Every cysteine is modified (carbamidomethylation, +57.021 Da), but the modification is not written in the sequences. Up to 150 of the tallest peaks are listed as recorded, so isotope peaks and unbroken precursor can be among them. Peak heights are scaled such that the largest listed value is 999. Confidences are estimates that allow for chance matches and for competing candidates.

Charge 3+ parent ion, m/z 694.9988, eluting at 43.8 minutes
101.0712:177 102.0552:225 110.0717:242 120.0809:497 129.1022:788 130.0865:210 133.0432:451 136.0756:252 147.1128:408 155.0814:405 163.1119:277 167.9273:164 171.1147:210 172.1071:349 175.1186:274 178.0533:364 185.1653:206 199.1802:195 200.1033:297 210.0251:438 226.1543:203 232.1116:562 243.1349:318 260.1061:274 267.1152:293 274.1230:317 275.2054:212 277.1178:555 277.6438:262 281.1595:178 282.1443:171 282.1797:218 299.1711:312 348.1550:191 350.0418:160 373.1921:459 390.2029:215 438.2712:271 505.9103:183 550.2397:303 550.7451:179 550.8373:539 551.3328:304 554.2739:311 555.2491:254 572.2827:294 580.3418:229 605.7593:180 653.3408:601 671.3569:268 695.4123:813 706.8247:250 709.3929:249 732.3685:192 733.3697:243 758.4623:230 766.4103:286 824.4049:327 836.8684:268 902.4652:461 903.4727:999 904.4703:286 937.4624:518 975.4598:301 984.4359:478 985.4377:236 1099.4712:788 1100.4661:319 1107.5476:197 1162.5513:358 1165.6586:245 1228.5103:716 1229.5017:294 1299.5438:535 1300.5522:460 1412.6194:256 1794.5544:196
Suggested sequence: QAVLCVLAEN[Deamidated]CDEAAYKK
Probability correct: 99%
Modified residues: deamidation on N10
Formula: C88H143N23O31S2
Monoisotopic mass: 2081.9762 Da
Mass error: -0.8 ppm
Matched intensity: 47%
Fragment assignments:
147.1128 → y1
275.2054 → y2
438.2712 → y3
580.3418 → y5
709.3929 → y6
824.4049 → y7
984.4359 → y8
1099.4712 → y9
550.2397 → y9(2+)
1228.5103 → y10
1299.5438 → y11
1412.6194 → y12
706.8247 → y12(2+)
200.1033 → b2
299.1711 → b3
572.2827 → b5
671.3569 → b6
129.1022 → y1-H2O
130.0865 → y1-NH3
605.7593 → y10-H2O(2+)
281.1595 → b3-H2O
282.1443 → b3-NH3
554.2739 → b5-H2O
555.2491 → b5-NH3
653.3408 → b6-H2O
101.0712 → a1
172.1071 → a2
373.1921 → int VLC
102.0552 → E immonium
133.0432 → C(cam) immonium
136.0756 → Y immonium
550.7451 → y9(2+) isotope
985.4377 → y8 isotope
1100.4661 → y9 isotope
1300.5522 → y11 isotope

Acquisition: The protease here was trypsin. The instrument was Q Exactive, and the fragmentation method was HCD.